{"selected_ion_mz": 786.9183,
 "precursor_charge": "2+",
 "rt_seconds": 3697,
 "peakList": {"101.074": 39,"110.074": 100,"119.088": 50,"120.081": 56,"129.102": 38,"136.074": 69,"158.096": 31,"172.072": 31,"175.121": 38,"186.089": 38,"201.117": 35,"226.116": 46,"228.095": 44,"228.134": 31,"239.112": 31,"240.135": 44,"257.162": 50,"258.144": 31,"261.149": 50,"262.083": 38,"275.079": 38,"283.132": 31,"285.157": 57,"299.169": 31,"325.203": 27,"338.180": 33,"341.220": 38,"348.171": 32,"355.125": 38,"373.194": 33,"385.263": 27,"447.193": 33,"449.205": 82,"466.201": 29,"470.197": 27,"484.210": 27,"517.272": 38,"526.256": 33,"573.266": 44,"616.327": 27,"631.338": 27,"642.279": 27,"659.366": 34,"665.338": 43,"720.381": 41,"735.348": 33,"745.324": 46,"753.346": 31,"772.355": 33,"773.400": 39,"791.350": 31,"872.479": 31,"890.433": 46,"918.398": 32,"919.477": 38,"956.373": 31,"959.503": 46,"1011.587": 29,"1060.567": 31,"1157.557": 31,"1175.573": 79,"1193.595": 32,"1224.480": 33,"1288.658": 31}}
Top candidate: GNLLDTSVEQDLIR
Confidence: 99%
Monoisotopic mass: 1571.8155 Da; Explained intensity: 19%; Backbone bonds with an ion: 8 of 13; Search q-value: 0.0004; Taxon: Mus musculus; Order not shown by the fragments: G1-N2, E9-I13
Labelled peaks: 172.072 = b2+ | 175.121 = y1+ | 257.162 = a3+ | 285.157 = b3+ | 773.400 = y6+ | 872.479 = y7+ | 959.503 = y8+ | 1060.567 = y9+ | 1157.557 = y10-H2O+ | 1175.573 = y10+ | 1288.658 = y11+

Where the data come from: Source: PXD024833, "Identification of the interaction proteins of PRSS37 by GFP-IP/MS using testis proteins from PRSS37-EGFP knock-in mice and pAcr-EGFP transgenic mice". Sample species: Mus musculus. Sample details: material: testis; genotype: pAcr-EGFP transgenic; extract: anti-GFP immunoprecipitation. Digestion was done with trypsin. Acquisition instrument: TripleTOF 5600.